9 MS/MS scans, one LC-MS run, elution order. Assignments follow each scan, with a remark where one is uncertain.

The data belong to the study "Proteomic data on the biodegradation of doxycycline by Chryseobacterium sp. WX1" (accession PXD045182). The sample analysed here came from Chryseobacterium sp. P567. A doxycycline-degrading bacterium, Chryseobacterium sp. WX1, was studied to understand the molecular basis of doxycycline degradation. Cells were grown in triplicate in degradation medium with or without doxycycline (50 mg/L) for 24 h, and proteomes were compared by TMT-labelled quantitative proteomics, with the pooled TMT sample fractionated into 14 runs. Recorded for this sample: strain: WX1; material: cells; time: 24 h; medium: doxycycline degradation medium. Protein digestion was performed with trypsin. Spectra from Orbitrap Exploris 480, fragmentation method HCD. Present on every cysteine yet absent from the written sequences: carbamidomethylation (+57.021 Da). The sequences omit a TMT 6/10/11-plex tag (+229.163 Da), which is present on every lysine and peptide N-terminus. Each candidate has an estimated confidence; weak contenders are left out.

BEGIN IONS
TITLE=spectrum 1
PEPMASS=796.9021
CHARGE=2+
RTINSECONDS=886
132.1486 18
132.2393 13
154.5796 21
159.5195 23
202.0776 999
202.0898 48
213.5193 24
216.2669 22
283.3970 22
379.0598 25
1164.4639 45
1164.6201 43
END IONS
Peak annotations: none made
Best match: no confident match
Measured neutral mass: 1591.790 Da

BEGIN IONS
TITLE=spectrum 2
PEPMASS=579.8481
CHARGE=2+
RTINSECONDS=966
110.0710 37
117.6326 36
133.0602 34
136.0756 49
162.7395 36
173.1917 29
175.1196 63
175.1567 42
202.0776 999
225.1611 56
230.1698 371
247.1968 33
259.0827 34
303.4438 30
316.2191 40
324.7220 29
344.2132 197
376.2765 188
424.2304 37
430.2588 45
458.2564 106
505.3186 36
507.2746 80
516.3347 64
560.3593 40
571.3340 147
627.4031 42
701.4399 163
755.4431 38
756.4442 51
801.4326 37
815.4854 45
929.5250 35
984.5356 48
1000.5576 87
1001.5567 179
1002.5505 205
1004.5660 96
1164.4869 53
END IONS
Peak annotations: none made
Best match: none found
Measured neutral mass: 1157.682 Da

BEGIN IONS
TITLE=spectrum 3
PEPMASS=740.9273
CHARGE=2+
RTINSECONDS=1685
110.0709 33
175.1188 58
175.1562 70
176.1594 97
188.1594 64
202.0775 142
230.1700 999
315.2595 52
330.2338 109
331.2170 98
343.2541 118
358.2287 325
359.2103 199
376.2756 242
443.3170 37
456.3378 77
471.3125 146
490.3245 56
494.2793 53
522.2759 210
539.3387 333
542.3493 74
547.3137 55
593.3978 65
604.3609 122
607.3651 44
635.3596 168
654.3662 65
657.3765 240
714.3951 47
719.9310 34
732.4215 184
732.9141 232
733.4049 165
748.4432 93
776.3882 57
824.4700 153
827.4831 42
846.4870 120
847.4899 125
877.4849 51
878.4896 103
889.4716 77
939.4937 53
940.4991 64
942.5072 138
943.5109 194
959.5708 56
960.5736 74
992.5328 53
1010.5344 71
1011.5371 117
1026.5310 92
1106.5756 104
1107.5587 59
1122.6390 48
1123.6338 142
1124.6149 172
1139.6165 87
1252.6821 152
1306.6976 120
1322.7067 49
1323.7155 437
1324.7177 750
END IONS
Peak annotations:
intact tag	230.17
a1	330.23
b1	358.23
y1	376.28
a2	443.32
b2	471.31
y2	539.34
b3	542.35
y3	654.37
b4	657.38
b5	714.40
y5	824.47
b6	827.48
y6	939.49
b7	942.51
y7-H2O	992.53
y7	1010.53
Best match: QIADGIDYK
Match probability: 95%
Lower-ranked matches: none found
Modified residues: only the fixed ones
Share of listed intensity explained: 35%
Measured neutral mass: 1479.840 Da

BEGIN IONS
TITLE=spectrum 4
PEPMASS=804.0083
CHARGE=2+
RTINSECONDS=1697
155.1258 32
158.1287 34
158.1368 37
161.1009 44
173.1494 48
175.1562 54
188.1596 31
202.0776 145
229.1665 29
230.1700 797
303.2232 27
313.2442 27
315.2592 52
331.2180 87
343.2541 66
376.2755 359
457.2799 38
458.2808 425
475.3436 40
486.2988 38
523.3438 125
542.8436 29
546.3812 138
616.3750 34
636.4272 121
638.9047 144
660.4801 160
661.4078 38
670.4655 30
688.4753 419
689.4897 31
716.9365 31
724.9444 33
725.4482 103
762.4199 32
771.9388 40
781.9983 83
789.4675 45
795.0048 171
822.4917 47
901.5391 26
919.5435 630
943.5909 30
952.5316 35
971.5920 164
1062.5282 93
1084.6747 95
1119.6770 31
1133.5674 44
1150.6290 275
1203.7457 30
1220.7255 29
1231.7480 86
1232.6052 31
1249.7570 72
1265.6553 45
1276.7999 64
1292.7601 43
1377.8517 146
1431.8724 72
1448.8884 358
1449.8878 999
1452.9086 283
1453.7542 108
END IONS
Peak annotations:
intact tag	230.17
a1	303.22
b1	331.22
y1	376.28
b5++	486.30
y2	523.34
b6++	542.84
b7++	616.38
y3	636.43
y7++	638.90
a2	660.48
b2-H2O	670.47
b2	688.48
parent-H2O++	795.00
y5	822.49
y6-H2O	901.54
y6	919.54
a5	943.59
b5	971.59
b6	1084.67
a7	1203.75
b7	1231.75
y7	1276.80
Best match: TKPGELFK
Match probability: 85%
Lower-ranked matches: none found
Modified residues: only the fixed ones
Share of listed intensity explained: 46%
Measured neutral mass: 1606.002 Da

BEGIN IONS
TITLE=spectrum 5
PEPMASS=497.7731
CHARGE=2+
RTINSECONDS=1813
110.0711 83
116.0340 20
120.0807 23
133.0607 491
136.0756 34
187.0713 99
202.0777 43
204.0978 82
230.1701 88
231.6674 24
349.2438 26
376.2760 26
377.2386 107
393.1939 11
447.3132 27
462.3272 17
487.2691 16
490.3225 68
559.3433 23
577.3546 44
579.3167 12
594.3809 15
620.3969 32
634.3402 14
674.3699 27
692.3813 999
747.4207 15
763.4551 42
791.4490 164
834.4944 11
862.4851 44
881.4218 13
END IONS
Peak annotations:
y1-NH3	116.03
imm(F)	120.08
y1	133.06
y2-NH3	187.07
y2	204.10
intact tag	230.17
a1	349.24
b1	377.24
a2	462.33
b2	490.32
b3-H2O	559.34
b3	577.35
b4-H2O	674.37
b4	692.38
a5	763.46
b5	791.45
a6	834.49
b6	862.49
Best match: FISDVAN
Match probability: 90%
Lower-ranked matches: none found
Modified residues: only the fixed ones
Share of listed intensity explained: 87%
Measured neutral mass: 993.532 Da

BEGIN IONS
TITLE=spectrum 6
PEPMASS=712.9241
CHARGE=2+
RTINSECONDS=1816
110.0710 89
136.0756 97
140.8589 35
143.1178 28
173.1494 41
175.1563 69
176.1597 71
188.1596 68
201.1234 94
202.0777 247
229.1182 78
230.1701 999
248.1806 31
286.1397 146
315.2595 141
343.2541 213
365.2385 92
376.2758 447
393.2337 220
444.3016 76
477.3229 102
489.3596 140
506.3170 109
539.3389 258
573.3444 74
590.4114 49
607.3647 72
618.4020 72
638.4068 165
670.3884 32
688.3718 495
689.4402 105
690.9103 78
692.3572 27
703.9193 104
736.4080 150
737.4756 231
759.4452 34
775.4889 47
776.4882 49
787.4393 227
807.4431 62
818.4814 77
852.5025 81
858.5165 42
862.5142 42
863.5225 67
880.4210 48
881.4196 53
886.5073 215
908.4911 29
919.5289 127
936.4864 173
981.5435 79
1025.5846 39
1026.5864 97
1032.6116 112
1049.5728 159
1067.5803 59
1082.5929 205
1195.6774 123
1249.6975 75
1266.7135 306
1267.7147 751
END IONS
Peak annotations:
imm(Y)	136.08
intact tag	230.17
a1	315.26
b1	343.25
y1	376.28
b2	444.30
y2	539.34
b3	573.34
y3	638.41
b4	688.37
parent-H2O++	703.92
y4	737.48
a5	759.45
b5	787.44
y5	852.50
a6	858.52
b6	886.51
y6	981.54
b7	1049.57
y7	1082.59
Best match: LTEDVVYK
Match probability: 98%
Lower-ranked matches: none found
Modified residues: only the fixed ones
Share of listed intensity explained: 49%
From protein: Membrane-binding protein (EU348_08685, A0A411DLM0)
Measured neutral mass: 1423.834 Da

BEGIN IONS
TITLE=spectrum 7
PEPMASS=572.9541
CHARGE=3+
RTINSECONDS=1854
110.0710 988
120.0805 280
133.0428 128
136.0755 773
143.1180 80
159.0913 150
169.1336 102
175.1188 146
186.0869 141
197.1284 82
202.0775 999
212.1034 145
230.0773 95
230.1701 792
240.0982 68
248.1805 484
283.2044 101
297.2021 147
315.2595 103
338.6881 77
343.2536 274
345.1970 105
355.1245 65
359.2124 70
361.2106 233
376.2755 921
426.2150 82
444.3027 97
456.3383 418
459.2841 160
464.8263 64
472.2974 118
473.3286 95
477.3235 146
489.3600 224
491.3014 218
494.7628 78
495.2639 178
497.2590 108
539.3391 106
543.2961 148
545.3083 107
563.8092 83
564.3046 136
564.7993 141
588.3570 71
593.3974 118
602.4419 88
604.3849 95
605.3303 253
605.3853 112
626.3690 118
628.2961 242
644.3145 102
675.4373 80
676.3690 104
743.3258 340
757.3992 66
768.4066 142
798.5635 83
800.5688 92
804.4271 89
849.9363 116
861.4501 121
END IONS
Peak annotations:
imm(H)	110.07
imm(F)	120.08
y1	175.12
intact tag	230.17
b1	361.21
y4	497.26
b3	605.33
y5	628.30
b4	676.37
y6	743.33
b5	804.43
b6	861.45
Best match: MPFAQGIDMAHNR
Match probability: 98%
Lower-ranked matches: none found
Modified residues: only the fixed ones
Share of listed intensity explained: 29%
From protein: ATPase (EU348_08115, A0A411DLB6)
Measured neutral mass: 1715.840 Da

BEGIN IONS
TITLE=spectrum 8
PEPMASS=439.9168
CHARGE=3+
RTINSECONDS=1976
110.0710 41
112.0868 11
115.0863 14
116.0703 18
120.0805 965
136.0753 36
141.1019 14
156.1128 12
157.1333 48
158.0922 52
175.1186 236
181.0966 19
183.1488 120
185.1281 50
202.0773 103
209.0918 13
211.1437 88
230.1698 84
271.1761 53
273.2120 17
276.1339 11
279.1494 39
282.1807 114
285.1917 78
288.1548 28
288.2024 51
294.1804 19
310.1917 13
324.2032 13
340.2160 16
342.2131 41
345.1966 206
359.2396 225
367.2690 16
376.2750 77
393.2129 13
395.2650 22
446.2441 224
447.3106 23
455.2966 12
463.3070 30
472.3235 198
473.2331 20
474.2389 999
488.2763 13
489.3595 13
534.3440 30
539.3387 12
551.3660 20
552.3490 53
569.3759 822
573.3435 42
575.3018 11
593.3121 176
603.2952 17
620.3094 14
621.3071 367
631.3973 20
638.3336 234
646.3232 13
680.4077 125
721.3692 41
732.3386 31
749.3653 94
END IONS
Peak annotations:
imm(R-NH3)	112.09
imm(F)	120.08
LA-CO internal	157.13
y1-NH3	158.09
y1	175.12
PL-CO internal	183.15
LA internal	185.13
PL internal	211.14
intact tag	230.17
y2-NH3	271.18
FQ internal	276.13
PLA internal	282.18
y5++	285.19
y2	288.20
y3-NH3	342.21
b1	345.20
y3	359.24
PLAL internal	395.27
a2	446.24
y4-NH3	455.30
y4	472.32
b2	474.24
y5-NH3	552.35
y5	569.38
a3	593.31
b3-H2O	603.30
b3	621.31
y6-NH3	680.41
a4	721.37
b4-NH3	732.34
b4	749.37
Best match: DEFQPLALR
Match probability: 99%
Lower-ranked matches: none found
Modified residues: only the fixed ones
Share of listed intensity explained: 85%
Measured neutral mass: 1316.729 Da

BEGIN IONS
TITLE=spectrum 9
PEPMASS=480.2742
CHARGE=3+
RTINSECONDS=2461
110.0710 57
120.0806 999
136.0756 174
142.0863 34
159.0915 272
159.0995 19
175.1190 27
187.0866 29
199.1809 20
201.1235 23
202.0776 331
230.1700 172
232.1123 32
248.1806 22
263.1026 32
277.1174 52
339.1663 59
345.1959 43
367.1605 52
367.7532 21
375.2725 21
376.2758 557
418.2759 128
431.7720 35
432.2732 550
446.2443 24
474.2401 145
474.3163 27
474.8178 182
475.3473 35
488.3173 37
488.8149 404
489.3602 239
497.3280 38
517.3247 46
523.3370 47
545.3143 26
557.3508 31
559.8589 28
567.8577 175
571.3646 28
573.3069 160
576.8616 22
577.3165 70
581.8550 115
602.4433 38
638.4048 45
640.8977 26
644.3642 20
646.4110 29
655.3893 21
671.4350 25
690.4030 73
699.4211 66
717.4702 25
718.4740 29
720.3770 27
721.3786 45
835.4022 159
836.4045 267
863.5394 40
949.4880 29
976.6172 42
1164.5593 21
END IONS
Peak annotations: none made
Best match: not identified
Measured neutral mass: 1437.801 Da